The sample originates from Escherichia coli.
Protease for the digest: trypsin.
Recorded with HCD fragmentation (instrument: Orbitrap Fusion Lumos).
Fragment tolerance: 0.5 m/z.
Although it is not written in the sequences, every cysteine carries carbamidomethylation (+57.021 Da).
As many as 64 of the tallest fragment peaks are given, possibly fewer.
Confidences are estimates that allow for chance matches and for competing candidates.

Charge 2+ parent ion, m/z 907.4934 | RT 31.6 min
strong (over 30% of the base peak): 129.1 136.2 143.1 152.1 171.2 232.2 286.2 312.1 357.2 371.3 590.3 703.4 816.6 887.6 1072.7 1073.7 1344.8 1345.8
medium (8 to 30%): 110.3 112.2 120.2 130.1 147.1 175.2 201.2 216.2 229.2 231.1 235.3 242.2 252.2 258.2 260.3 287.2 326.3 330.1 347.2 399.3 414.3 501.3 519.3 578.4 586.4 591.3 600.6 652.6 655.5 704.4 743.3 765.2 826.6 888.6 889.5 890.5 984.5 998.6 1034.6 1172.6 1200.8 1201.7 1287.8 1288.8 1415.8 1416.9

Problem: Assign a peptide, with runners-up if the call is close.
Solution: GIDIAGSKGQAIIATADGR
How sure: 0.99

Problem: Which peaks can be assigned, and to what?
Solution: y1 (175.2), y2 (232.2), y3 (347.2), y5 (519.3), y6 (590.3), y7 (703.4), y8 (816.6), y9 (887.6), y11 (1072.7), y12 (1200.8), y13 (1287.8), y14 (1344.8), y15 (1415.8), y16++ (765.2), b2 (171.2), b3 (286.2), b4 (399.3), b11 (998.6), y3-NH3 (330.1), y5-H2O (501.3), a2 (143.1), a3 (258.2), a4 (371.3), a7 (586.4), y6 13C (591.3), y7 13C (704.4), y9 13C (888.6), y11 13C (1073.7), y12 13C (1201.7), y13 13C (1288.8), y14 13C (1345.8), y15 13C (1416.9)

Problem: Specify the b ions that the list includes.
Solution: b2, b3, b4 and b11.